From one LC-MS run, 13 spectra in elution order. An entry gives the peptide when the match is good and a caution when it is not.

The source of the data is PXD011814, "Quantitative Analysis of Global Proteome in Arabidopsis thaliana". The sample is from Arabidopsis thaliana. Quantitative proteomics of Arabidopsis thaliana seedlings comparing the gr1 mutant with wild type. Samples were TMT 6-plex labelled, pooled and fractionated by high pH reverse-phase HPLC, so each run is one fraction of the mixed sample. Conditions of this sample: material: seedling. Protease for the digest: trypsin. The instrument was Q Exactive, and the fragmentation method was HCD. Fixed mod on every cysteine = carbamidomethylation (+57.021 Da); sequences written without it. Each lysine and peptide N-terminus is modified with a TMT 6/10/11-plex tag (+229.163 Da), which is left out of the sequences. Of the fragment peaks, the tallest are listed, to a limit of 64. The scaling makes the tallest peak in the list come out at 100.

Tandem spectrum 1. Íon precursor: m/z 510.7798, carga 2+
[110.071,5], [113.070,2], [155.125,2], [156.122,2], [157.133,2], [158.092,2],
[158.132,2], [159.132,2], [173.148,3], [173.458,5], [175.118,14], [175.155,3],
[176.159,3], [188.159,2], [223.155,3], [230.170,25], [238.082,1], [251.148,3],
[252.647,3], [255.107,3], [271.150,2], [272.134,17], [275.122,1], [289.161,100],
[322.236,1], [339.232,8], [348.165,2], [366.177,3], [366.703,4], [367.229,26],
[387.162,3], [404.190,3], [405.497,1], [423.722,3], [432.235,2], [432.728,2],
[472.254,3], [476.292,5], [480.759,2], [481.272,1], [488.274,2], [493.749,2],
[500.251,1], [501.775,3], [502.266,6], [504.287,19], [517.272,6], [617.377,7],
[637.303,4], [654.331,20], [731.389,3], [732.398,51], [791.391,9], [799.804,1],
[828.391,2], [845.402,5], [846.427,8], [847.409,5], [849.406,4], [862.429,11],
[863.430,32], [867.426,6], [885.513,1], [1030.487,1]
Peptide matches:
* HHLDGGR	less likely, 30%
Peak assignments: [(175.118, "y1"), (289.161, "y3"), (404.190, "y4"), (517.272, "y5"), (654.331, "y6"), (367.229, "b1"), (504.287, "b2"), (617.377, "b3"), (732.398, "b4"), (366.703, "b4 2+"), (423.722, "b6 2+"), (158.092, "y1-NH3"), (271.150, "y3-H2O"), (272.134, "y3-NH3"), (387.162, "y4-NH3"), (500.251, "y5-NH3"), (637.303, "y6-NH3"), (339.232, "a1"), (476.292, "a2"), (501.775, "precursor-H2O 2+"), (502.266, "precursor-NH3 2+"), (223.155, "internal HL-CO"), (251.148, "internal HL"), (366.177, "internal HLD"), (110.071, "immonium H"), (230.170, "whole tag")]

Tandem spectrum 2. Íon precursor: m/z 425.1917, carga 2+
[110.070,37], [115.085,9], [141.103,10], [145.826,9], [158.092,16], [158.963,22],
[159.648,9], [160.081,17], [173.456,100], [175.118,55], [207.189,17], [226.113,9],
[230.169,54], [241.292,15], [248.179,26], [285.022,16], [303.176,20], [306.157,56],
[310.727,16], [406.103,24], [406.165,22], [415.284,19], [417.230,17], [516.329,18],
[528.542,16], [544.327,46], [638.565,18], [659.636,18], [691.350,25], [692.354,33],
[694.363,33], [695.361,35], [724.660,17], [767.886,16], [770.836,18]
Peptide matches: not identified

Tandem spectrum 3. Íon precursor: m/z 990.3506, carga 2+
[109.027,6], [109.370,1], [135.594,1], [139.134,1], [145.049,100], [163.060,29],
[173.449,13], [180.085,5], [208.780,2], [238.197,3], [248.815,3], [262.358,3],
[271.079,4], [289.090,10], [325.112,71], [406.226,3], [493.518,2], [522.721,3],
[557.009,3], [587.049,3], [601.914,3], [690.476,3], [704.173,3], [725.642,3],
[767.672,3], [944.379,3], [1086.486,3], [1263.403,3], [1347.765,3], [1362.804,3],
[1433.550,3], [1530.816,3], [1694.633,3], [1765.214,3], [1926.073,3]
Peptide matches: no reliable match

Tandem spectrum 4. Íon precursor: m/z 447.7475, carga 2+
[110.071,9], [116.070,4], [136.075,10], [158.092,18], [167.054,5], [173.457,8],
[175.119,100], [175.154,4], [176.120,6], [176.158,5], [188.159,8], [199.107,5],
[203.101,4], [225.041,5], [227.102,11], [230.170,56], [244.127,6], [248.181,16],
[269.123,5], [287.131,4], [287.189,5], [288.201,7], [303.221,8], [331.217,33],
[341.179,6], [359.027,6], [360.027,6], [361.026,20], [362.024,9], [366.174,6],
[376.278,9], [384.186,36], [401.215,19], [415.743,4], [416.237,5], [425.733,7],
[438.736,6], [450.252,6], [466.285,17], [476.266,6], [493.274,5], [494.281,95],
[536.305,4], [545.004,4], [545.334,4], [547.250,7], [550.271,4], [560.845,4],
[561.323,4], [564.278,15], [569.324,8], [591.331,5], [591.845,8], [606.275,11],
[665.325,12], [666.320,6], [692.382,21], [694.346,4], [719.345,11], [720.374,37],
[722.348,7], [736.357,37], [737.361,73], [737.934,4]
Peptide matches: unassigned

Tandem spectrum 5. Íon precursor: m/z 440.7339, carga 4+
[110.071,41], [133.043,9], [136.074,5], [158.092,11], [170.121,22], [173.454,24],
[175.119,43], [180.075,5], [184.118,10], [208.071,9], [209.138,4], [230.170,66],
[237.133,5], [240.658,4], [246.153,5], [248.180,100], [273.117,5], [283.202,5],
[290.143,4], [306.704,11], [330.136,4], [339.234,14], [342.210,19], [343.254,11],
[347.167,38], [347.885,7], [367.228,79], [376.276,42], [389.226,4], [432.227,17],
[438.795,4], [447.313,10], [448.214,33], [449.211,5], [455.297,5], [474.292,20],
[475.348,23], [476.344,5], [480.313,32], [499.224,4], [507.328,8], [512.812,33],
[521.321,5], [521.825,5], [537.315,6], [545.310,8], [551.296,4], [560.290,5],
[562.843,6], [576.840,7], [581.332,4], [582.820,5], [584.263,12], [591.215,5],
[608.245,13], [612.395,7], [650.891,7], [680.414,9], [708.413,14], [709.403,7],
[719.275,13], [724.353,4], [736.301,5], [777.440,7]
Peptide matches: none found

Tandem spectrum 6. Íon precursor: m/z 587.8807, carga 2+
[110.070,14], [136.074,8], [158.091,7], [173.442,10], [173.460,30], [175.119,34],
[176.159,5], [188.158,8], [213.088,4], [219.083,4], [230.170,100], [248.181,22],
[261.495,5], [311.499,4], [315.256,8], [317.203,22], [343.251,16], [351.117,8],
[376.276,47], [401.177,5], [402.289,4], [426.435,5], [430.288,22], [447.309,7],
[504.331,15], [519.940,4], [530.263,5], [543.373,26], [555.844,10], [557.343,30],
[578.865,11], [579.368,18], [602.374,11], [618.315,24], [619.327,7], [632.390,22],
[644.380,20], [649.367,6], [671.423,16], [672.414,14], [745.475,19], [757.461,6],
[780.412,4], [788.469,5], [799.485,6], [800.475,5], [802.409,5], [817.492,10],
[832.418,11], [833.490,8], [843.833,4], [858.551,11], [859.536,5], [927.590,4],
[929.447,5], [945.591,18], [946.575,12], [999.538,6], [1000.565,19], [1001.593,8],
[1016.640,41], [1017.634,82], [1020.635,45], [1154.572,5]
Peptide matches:
* SILQGAK	highly likely, 90%
Peak assignments: [(376.276, "y1"), (447.309, "y2"), (504.331, "y3"), (632.390, "y4"), (745.475, "y5"), (858.551, "y6"), (317.203, "b1"), (430.288, "b2"), (543.373, "b3"), (671.423, "b4"), (799.485, "b6"), (402.289, "a2"), (578.865, "precursor-H2O 2+"), (579.368, "precursor-NH3 2+"), (230.170, "whole tag")]
Probable second peptide in the scan: IVDSIQDR, 2+, precursor 587.83. Ions: y1 175.119, y5 618.315, b4 644.380, b5 757.461, y7 832.418

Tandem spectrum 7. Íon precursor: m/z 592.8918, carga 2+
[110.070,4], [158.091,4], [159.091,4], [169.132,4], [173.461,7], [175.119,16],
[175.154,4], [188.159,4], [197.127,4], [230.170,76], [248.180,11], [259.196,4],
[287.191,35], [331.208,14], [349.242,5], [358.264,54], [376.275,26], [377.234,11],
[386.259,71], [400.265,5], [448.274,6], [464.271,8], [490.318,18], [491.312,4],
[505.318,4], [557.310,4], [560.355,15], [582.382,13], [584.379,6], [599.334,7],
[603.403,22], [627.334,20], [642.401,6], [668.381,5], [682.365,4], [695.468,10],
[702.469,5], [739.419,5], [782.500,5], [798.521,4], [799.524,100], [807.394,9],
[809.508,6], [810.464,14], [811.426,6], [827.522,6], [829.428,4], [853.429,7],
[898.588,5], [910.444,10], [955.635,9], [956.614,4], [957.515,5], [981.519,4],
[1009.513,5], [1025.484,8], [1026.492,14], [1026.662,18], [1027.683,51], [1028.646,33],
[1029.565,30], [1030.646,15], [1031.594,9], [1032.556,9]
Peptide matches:
* GVPVLNK	highly likely, 90%
Peak assignments: [(376.275, "y1"), (490.318, "y2"), (603.403, "y3"), (702.469, "y4"), (799.524, "y5"), (400.265, "y5 2+"), (898.588, "y6"), (287.191, "b1"), (386.259, "b2"), (582.382, "b4"), (695.468, "b5"), (809.508, "b6"), (782.500, "y5-NH3"), (259.196, "a1"), (358.264, "a2"), (584.379, "precursor-NH3 2+"), (169.132, "internal VP-CO"), (197.127, "internal VP"), (230.170, "whole tag")]

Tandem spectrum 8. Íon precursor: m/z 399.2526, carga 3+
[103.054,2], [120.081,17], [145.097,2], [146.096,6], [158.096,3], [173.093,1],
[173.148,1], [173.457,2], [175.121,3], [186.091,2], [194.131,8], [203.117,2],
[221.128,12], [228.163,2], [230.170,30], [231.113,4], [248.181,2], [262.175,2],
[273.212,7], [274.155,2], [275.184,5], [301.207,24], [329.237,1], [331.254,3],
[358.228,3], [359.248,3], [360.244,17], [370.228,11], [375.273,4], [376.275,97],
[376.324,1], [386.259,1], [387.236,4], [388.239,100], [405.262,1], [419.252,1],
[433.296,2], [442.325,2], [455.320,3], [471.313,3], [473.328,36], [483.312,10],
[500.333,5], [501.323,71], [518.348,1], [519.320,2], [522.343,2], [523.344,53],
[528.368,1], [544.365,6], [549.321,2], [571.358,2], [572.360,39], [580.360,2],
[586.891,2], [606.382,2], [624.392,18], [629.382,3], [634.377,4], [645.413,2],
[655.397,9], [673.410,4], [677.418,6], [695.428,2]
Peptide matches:
* ASIATFK	highly likely, 90%
Peak assignments: [(376.275, "y1"), (523.344, "y2"), (262.175, "y2 2+"), (624.392, "y3"), (695.428, "y4"), (301.207, "b1"), (388.239, "b2"), (501.323, "b3"), (572.360, "b4"), (673.410, "b5"), (359.248, "y1-NH3"), (606.382, "y3-H2O"), (677.418, "y4-H2O"), (370.228, "b2-H2O"), (483.312, "b3-H2O"), (655.397, "b5-H2O"), (273.212, "a1"), (360.244, "a2"), (473.328, "a3"), (544.365, "a4"), (645.413, "a5"), (145.097, "internal AT-CO"), (173.093, "internal AT"), (120.081, "immonium F"), (230.170, "whole tag")]

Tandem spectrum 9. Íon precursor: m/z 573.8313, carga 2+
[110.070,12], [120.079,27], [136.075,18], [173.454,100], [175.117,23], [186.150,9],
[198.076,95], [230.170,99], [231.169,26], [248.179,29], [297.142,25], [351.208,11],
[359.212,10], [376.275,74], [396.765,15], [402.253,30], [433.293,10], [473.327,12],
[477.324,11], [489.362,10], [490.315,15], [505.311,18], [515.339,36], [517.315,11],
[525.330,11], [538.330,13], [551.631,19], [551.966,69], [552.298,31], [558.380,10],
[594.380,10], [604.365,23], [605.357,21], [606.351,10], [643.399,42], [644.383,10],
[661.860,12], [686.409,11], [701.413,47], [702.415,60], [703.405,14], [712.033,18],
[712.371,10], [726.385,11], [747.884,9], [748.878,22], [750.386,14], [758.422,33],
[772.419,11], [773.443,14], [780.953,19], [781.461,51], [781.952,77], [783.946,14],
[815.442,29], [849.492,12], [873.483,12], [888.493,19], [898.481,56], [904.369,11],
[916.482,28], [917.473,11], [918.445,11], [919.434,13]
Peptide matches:
* ATIQDGTVI	more likely than not, 80%
Peak assignments: [(231.169, "y2"), (402.253, "b2"), (515.339, "b3"), (643.399, "b4"), (758.422, "b5"), (815.442, "b6"), (916.482, "b7"), (898.481, "b7-H2O"), (888.493, "a7"), (230.170, "whole tag")]

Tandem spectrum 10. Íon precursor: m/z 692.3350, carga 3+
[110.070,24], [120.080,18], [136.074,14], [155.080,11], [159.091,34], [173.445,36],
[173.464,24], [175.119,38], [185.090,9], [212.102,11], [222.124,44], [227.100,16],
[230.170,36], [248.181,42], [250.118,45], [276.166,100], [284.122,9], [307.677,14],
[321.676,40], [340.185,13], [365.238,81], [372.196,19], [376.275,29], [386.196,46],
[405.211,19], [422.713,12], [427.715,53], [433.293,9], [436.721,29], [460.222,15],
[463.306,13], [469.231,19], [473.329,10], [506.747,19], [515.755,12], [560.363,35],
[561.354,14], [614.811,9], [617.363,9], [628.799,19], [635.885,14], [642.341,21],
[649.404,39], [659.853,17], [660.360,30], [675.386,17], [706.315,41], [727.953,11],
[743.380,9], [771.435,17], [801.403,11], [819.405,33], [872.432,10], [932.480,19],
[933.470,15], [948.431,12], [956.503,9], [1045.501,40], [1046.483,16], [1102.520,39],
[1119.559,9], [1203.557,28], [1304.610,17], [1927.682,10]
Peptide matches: none found

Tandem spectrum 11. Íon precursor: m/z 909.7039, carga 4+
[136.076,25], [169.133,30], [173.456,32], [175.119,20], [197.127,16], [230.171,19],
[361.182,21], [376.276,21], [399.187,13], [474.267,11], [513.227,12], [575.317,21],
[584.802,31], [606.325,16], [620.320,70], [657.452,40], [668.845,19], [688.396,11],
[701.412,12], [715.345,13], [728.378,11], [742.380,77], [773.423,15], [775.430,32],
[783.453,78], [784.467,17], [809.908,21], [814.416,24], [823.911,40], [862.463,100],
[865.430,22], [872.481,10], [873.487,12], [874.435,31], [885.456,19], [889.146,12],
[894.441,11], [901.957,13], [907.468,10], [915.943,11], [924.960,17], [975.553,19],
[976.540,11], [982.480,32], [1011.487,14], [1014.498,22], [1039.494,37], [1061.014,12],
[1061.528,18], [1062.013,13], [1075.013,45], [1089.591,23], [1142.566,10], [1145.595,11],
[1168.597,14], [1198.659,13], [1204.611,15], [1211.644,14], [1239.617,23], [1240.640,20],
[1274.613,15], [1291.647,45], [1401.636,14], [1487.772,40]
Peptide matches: unknown

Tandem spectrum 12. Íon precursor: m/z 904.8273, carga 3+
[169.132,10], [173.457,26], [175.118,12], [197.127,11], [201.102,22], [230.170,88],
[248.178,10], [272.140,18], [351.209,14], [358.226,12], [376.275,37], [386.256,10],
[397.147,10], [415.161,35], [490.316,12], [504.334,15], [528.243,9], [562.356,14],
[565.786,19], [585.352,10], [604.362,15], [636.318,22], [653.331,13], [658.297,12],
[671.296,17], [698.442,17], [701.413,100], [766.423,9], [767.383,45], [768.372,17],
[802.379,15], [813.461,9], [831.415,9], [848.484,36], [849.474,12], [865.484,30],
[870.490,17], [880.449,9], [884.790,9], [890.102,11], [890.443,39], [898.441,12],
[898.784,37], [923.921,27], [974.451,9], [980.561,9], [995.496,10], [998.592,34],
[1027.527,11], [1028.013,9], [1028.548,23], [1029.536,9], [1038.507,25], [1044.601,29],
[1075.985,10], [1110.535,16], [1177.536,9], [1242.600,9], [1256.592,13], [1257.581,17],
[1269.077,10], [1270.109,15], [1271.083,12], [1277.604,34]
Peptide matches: not identified

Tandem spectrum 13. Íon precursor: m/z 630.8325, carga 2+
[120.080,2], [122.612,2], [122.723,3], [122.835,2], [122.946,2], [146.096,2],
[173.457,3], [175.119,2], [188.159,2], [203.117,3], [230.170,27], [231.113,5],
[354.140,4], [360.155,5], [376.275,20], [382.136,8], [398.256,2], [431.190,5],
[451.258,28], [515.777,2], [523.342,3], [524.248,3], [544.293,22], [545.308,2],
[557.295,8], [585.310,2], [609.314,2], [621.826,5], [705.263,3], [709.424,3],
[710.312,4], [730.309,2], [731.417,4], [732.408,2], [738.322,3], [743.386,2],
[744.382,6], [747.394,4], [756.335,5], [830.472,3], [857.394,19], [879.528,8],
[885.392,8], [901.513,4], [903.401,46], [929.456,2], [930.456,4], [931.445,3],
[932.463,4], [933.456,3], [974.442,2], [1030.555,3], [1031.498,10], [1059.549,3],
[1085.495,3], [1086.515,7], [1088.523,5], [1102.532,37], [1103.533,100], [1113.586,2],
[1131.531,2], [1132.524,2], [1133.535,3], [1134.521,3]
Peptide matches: no confident match